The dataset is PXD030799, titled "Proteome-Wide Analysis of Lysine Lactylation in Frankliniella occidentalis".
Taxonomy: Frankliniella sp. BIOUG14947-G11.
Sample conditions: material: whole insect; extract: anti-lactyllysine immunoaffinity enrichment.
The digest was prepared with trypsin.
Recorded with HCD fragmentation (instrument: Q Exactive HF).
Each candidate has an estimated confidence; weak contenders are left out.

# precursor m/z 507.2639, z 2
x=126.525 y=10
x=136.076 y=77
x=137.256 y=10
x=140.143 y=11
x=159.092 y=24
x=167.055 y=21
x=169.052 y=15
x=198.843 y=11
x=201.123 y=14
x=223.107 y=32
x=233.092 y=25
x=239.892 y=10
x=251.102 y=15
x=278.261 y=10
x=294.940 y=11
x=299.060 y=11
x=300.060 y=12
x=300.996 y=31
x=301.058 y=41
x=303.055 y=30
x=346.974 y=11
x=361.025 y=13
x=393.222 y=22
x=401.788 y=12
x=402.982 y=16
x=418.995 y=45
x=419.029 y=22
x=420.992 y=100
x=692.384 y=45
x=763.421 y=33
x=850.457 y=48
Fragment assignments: 136.076 (immonium Y); 159.092 (immonium W); 223.107 (a2); 233.092 (b2-H2O); 251.102 (b2); 393.222 (y3); 692.384 (y5); 763.421 (y6); 850.457 (y7)
Likeliest peptide: YSAWIAFR
Assignment confidence: firm
Modified residues: none
Elemental formula: C50H68N12O11
Monoisotopic mass: 1012.5131 Da
Precursor error: +0.2 ppm
Matched intensity: 41%
Backbone bonds with an ion: 4 of 7
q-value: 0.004
From protein: Vitellogenin-1 (LOC113202497, A0A6J1RUH2)
Location: 660-667
Neutral mass: 1012.513 Da
Order taken from the database: W4-I5, A6-R8